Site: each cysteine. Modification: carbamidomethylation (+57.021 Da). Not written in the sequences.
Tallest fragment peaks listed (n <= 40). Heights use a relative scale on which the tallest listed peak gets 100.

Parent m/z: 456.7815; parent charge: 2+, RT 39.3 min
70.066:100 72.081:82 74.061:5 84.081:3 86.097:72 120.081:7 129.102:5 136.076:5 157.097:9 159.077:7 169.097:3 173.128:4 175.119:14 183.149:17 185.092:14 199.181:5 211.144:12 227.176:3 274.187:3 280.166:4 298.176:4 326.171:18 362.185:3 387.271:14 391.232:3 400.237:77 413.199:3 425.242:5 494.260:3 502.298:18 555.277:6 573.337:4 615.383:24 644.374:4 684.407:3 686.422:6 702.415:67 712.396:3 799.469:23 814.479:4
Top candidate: LPSLDLVR
How sure: 99%
Not ruled out: n/a
PTMs: none
Chemical formula: C41H73N11O12
Mass error: +4.8 ppm
Explained intensity: 84%
Cleavages seen: 7 of 7
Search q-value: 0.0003
Order taken from the database: none
Assignments: 175.12 is y1, 274.19 is y2, 387.27 is y3, 502.30 is y4, 615.38 is y5, 702.42 is y6, 799.47 is y7, 400.24 is y7^2+, 211.14 is b2, 298.18 is b3, 684.41 is y6-18, 391.23 is y7-18^2+, 280.17 is b3-18, 183.15 is a2, 157.10 is int. PS-28, 185.09 is int. PS, 70.07 is P immonium, 72.08 is V immonium, 86.10 is L/I immonium

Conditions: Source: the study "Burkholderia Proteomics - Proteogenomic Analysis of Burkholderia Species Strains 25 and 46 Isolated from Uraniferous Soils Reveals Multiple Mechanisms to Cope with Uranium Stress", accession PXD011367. Biological source: Burkholderia sp. H5.7(2011). Sample conditions: strain: SRS-46; genome: SAMN08567954; material: cells; treatment: untreated (no uranium); dose: 0 µM uranium; time: 1 day; medium: 4 M medium with 0.04% yeast extract. The sample was digested using trypsin. MS instrument: Q Exactive.